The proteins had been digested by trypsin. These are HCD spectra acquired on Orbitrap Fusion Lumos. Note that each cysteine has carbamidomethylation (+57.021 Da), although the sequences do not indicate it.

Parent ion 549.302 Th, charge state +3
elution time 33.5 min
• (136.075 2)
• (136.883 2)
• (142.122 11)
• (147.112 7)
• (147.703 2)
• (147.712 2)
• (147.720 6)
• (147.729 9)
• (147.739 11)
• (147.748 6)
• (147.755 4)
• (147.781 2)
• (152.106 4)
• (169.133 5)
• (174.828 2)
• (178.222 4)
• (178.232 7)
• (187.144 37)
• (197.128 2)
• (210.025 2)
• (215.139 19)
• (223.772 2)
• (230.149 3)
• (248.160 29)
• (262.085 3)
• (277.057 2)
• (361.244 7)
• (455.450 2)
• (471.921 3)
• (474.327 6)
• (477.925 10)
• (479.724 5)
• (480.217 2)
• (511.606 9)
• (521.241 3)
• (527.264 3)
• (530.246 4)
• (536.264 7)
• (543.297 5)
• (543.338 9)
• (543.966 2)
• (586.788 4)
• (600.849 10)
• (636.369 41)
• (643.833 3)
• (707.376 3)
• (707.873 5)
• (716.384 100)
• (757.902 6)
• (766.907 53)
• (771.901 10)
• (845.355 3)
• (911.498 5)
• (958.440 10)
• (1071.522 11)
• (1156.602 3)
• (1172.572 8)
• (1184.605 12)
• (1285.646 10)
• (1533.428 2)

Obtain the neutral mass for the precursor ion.
1644.884 Da, where the mass equals 3 times (m/z − 1.00728).

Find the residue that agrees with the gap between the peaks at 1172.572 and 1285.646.
The gap equals 113.074 and corresponds to leucine or isoleucine (L/I), which has a residue mass of 113.084.

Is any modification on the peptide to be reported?
The answer is no.

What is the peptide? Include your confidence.
LTCADRPGSTILITK
Estimated probability: 99%
Alternatives: none found

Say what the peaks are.
716.38	y(13)(2+)
766.91	y(14)(2+)
636.37	y(12)(2+)
187.14	a(2)
248.16	y(2)
215.14	b(2)
1285.65	b(12)
600.85	y(11)(2+)
477.93	y(13)(3+)
958.44	b(9)
511.61	y(14)(3+)
543.34	y(10)(2+)
1172.57	b(11)
147.11	y(1)
361.24	y(3)
474.33	y(4)
757.90	y(14)-H2O(2+)
479.72	b(9)(2+)
707.87	y(13)-NH3(2+)
543.30	precursor-H2O(3+)
586.79	b(11)(2+)
530.25	b(10)(2+)
707.38	y(13)-H2O(2+)
521.24	b(10)-H2O(2+)
230.15	y(2)-H2O
262.09	TC internal
197.13	b(2)-H2O